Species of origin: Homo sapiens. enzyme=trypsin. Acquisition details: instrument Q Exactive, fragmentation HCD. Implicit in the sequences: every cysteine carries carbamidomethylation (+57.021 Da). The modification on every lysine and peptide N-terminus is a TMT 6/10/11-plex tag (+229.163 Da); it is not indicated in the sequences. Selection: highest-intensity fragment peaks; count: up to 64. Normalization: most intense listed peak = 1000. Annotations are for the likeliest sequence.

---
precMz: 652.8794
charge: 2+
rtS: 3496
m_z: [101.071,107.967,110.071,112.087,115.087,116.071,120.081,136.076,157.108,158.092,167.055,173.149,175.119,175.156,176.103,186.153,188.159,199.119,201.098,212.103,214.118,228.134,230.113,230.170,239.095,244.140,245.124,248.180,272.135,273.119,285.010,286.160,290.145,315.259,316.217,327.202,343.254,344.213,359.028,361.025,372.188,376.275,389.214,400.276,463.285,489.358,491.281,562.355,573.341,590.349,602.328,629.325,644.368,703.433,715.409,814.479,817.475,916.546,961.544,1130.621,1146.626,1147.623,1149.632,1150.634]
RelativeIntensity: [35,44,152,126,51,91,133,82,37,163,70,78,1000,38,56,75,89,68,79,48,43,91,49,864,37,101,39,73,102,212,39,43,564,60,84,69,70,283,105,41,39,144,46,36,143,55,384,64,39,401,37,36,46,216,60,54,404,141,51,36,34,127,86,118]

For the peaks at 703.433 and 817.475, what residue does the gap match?
The difference is 114.042, which corresponds to asparagine (N), residue mass 114.043.

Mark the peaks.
[(175.119, "y1"), (290.145, "y2"), (389.214, "y3"), (602.328, "y5"), (715.409, "y6"), (814.479, "y7"), (961.544, "y8"), (344.213, "b1"), (491.281, "b2"), (590.349, "b3"), (703.433, "b4"), (817.475, "b5"), (916.546, "b6"), (157.108, "y1-H2O"), (158.092, "y1-NH3"), (272.135, "y2-H2O"), (273.119, "y2-NH3"), (372.188, "y3-NH3"), (316.217, "a1"), (463.285, "a2"), (562.355, "a3"), (644.368, "precursor-NH3^2"), (214.118, "internal-NV"), (228.134, "internal-IN"), (327.202, "internal-VIN"), (112.087, "imm R-NH3"), (120.081, "imm F"), (230.170, "intact tag")]

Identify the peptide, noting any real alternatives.
NFVINVVN(+0.98)R 0.99

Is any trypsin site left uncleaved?
Zero.

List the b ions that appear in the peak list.
b1, b2, b3, b4, b5 and b6.

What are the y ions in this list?
y1, y2, y3, y5, y6, y7 and y8.

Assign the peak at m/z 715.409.
m/z 715.409 is labelled y6, which refers to the last 6 residues (INVVNR), charge 1+.